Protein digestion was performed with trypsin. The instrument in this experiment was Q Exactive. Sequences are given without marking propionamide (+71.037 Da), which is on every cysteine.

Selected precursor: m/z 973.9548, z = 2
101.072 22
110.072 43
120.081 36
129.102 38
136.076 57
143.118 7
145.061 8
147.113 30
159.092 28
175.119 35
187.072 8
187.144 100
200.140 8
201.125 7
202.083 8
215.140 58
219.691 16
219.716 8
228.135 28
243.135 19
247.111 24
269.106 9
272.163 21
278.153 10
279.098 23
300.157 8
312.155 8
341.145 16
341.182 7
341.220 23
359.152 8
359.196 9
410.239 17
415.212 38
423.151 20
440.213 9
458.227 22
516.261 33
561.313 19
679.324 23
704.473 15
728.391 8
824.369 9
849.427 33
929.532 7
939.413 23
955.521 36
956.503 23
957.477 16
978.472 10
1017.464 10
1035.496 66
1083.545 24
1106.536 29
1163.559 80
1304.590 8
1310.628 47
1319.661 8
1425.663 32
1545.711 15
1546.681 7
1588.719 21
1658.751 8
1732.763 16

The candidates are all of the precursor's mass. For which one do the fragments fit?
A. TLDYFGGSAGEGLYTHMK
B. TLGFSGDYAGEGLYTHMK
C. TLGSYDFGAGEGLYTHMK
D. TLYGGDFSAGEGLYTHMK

C; TLGSYDFGAGEGLYTHMK. Looking at matched b and y ions, we get 11 for A, 12 for B, 17 for C and 11 for D.

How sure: confident, 99%
Ion assignments: imm H at 110.072 | imm F at 120.081 | y1-H2O at 129.102 | imm Y at 136.076 | internal GS at 145.061 | y1 at 147.113 | internal GE at 187.072 | a2 at 187.144 | b2 at 215.140 | internal HM at 269.106 | b3 at 272.163 | y2 at 278.153 | internal YD at 279.098 | internal EGL at 300.157 | b4-H2O at 341.182 | b4 at 359.196 | y3 at 415.212 | internal GSYD at 423.151 | y4 at 516.261 | y5 at 679.324 | y7 at 849.427 | y8 at 978.472 | y9 at 1035.496 | y10 at 1106.536 | y11 at 1163.559 | y12 at 1310.628 | y13 at 1425.663 | y14 at 1588.719 | y16 at 1732.763